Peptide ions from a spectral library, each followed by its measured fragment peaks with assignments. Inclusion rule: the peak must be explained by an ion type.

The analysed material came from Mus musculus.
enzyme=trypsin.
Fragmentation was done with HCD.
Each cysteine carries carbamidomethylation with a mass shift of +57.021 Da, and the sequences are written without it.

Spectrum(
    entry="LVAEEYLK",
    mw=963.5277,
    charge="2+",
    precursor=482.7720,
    ions=[
    (102.06, 19, "imm(E)"),
    (129.10, 66, "y1-H2O"),
    (130.09, 44, "y1-NH3"),
    (136.08, 100, "imm(Y)"),
    (147.11, 57, "y1"),
    (173.09, 13, "int AE-CO"),
    (185.17, 99, "a2"),
    (201.09, 36, "int AE"),
    (213.16, 21, "b2"),
    (249.16, 8, "int YL-CO"),
    (259.09, 9, "int EE"),
    (260.20, 23, "y2"),
    (265.12, 9, "int EY-CO"),
    (268.14, 9, "y4-NH3++"),
    (277.16, 7, "int YL"),
    (293.11, 9, "int EY"),
    (330.13, 40, "int AEE"),
    (423.26, 16, "y3"),
    (493.19, 12, "int AEEY"),
    (552.30, 10, "y4"),
    (752.38, 42, "y6")
]
)
Estimated confidence: 0.99

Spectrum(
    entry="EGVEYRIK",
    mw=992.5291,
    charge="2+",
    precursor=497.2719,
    ions=[
    (102.06, 63, "a1"),
    (129.10, 90, "y1-H2O"),
    (130.09, 50, "y1-NH3"),
    (136.08, 50, "imm(Y)"),
    (147.11, 48, "y1"),
    (157.10, 12, "int GV"),
    (169.06, 31, "b2-H2O"),
    (187.07, 40, "b2"),
    (260.20, 30, "y2"),
    (286.14, 12, "b3"),
    (345.70, 21, "y5-H2O++"),
    (354.71, 10, "y5++"),
    (416.30, 29, "y3"),
    (449.21, 16, "int EYR"),
    (488.27, 25, "prec-H2O++"),
    (562.34, 14, "y4-NH3"),
    (579.36, 83, "y4"),
    (690.39, 46, "y5-H2O"),
    (691.38, 11, "y5-NH3"),
    (708.40, 100, "y5"),
    (716.33, 15, "b6-H2O"),
    (807.47, 13, "y6"),
    (864.49, 14, "y7")
]
)
Estimated confidence: 0.99

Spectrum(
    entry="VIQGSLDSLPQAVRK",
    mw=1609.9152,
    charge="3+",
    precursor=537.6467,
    ions=[
    (101.07, 16, "imm(Q)"),
    (129.10, 14, "y1-H2O"),
    (147.11, 7, "y1"),
    (173.13, 13, "int SL-CO"),
    (185.17, 79, "a2"),
    (186.09, 8, "int QG"),
    (201.12, 7, "int SL"),
    (203.07, 5, "int DS"),
    (213.16, 15, "b2"),
    (226.12, 9, "int PQ"),
    (240.13, 7, "int GSL-H2O"),
    (242.15, 6, "int IQ"),
    (255.11, 7, "int QGS-H2O"),
    (258.15, 5, "int GSL"),
    (273.12, 5, "int QGS"),
    (297.16, 7, "int PQA"),
    (298.14, 7, "int SLD-H2O"),
    (303.21, 7, "y2"),
    (316.15, 8, "int SLD"),
    (349.72, 24, "y6++"),
    (402.28, 5, "y3"),
    (473.32, 16, "y4"),
    (601.38, 10, "y5"),
    (681.40, 8, "y6-NH3"),
    (690.88, 8, "y13-H2O++"),
    (698.43, 100, "y6"),
    (811.52, 9, "y7"),
    (898.55, 20, "y8"),
    (1013.57, 13, "y9")
]
)
Estimated confidence: 0.99